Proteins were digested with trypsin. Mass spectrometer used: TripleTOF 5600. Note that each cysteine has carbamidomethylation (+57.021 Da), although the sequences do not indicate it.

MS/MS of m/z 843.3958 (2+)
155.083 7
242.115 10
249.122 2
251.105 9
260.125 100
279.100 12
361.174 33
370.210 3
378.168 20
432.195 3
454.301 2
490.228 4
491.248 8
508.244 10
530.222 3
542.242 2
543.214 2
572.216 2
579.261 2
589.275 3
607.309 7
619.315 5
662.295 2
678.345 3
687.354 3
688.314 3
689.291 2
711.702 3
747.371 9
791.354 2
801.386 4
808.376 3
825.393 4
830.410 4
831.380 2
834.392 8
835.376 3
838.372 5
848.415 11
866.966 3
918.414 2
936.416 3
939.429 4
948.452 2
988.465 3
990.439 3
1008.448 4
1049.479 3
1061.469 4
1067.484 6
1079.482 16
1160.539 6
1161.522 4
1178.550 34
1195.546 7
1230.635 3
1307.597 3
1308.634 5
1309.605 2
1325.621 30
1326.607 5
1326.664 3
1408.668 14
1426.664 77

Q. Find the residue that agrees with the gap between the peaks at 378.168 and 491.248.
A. Peak-to-peak difference 113.080; matches leucine or isoleucine (L/I), residue mass 113.084.

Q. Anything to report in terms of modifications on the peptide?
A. No, nothing to report.

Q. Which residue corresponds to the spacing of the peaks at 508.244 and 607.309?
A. A gap of 99.065 fits valine (V), residue mass 99.068.

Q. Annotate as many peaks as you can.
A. 260.125 y(3) +PGS, 361.174 y(4) +T, 508.244 y(5) +F, 607.309 y(6) +V, 678.345 y(7) +A, 838.372 y(8) +C, 939.429 y(9) +T, 1067.484 y(10) +Q, 1195.546 y(11) +Q, 1308.634 y(12) +L, 279.100 b(2) +DY, 378.168 b(3) +V, 491.248 b(4) +L, 619.315 b(5) +Q, 747.371 b(6) +Q, 848.415 b(7) +T, 1008.448 b(8) +C, 1079.482 b(9) +A, 1178.550 b(10) +V, 1325.621 b(11) +F, 1426.664 b(12) +T, 242.115 y(3)-H2O, 490.228 y(5)-H2O, 1049.479 y(10)-H2O, 830.410 b(7)-H2O, 831.380 b(7)-NH3, 990.439 b(8)-H2O, 1061.469 b(9)-H2O, 1160.539 b(10)-H2O, 1161.522 b(10)-NH3, 1307.597 b(11)-H2O, 1408.668 b(12)-H2O, 251.105 a(2), 834.392 p-H2O++, 155.083 PG internal, 249.122 FT internal, 370.210 LQQ internal, 432.195 TCAV internal

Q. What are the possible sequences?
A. {"DYVLQQTCAVFTPGS": "high, 99%"}

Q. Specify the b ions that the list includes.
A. b2, b3, b4, b5, b6, b7, b8, b9, b10, b11 and b12.

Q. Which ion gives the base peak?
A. mz=260.125; ion=y(3); description=the last 3 residues (PGS), charge 1+